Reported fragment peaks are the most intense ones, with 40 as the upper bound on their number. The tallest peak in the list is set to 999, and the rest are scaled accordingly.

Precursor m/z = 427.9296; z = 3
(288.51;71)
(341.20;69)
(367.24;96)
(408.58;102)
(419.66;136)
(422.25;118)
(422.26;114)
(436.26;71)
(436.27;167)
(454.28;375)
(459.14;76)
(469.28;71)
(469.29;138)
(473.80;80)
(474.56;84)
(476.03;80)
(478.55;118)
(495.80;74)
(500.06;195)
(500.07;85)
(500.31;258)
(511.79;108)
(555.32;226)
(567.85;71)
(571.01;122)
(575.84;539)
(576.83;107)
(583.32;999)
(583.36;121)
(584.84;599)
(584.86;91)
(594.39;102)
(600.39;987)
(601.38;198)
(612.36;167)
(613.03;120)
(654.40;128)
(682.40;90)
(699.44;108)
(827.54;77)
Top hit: RPLSEVPRSKL - secure
Calculated mass: 1280.7565 Da; Bonds covered: 6 of 10; Protein match: Peroxisomal leader peptide-processing protease (Tysnd1, Q9DBA6); Order not fixed by the main ion series: R1-L3, P7-S9
Explained peaks: {"internal PRS": 341.20, "b3": 367.24, "precursor-NH3 3+": 422.25, "b4-H2O": 436.26, "b4": 454.28, "b9 2+": 511.79, "a5": 555.32, "b10 2+": 575.84, "b5": 583.32, "y5-NH3": 583.36, "y5": 600.39, "a6": 654.40, "b6": 682.40, "y6": 699.44}

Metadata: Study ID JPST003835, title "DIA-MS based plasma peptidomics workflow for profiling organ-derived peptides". Sample source (organism): Mus musculus. Recorded for this sample: material: liver; extract: endogenous peptide extract. No digest: the peptides were measured without adding a protease. Instrument for these spectra: timsTOF HT.